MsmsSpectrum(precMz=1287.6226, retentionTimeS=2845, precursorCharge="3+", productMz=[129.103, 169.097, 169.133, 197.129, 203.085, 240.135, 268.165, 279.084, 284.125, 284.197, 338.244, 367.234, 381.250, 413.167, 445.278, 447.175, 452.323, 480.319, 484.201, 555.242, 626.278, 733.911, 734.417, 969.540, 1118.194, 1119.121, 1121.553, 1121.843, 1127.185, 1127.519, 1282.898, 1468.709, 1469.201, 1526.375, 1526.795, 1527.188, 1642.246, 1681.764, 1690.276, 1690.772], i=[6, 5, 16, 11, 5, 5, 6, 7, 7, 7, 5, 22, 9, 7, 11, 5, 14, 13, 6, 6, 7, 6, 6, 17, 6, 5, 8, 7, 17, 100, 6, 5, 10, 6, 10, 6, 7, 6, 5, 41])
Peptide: IGLPVPPGFTITTEVCTYYYDHGCTYPAQLDAQVK
Reliability: 60%
Precursor neutral mass: 3859.846 Da
Identified fragments: y(9) (969.540) | a(5) (452.323) | b(5) (480.319) | y(4) (445.278) | b(4) (381.250) | b(3) (284.197) | y(1)-H2O (129.103)

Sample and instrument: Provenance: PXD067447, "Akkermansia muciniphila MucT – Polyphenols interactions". Origin (species): Akkermansia muciniphila ATCC BAA-835. The sample: strain: MucT (ATCC BAA-835); material: cells; medium: basal medium; treatment: vehicle control; time: 21 h. The enzyme used for digestion was trypsin. The mass spectrometer used was Orbitrap Exploris 480, with HCD as the fragmentation method.